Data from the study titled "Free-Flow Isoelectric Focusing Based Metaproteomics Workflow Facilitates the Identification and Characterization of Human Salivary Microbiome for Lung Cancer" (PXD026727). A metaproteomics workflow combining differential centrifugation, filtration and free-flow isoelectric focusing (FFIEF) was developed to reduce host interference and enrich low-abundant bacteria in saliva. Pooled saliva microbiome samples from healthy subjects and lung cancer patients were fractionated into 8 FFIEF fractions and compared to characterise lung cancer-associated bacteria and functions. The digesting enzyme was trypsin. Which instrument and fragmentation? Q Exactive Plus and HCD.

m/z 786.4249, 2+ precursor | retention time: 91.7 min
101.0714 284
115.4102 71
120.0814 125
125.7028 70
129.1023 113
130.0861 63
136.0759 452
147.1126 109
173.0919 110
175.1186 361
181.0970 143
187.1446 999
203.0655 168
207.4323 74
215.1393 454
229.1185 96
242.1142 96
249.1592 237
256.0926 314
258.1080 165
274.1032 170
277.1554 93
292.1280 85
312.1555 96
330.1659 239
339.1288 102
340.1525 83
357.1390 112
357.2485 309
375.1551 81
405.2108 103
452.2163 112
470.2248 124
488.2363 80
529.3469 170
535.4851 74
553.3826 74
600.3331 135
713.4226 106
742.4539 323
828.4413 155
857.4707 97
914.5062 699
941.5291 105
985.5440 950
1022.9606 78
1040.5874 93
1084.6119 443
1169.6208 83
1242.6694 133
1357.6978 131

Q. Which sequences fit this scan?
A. TLDSAVAGDNVGALLR
Probability correct: 99%

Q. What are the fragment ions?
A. y1 +R (175.1186), y5 (529.3469), y7 +NV (742.4539), y9 +GD (914.5062), y10 +A (985.5440), y11 +V (1084.6119), y13 +SA (1242.6694), y14 +D (1357.6978), b2 +TL (215.1393), b3 +D (330.1659), b5 +SA (488.2363), b3-H2O (312.1555), b5-H2O (470.2248), a2 (187.1446), internal DS (203.0655), internal LD (229.1185), internal DSA-H2O (256.0926), internal DSA (274.1032)

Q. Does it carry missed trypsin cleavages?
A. It has none.

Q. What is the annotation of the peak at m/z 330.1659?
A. What appears at m/z 330.1659 is b3, namely the first 3 residues (TLD), charge 1+.

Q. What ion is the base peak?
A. The ion observed at m/z 187.1446 is a2. It represents the first 2 residues (TL), charge 1+, minus CO.

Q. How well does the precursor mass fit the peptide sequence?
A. The theoretical value, m/z 786.4230, yields a relative error of +2.4 ppm.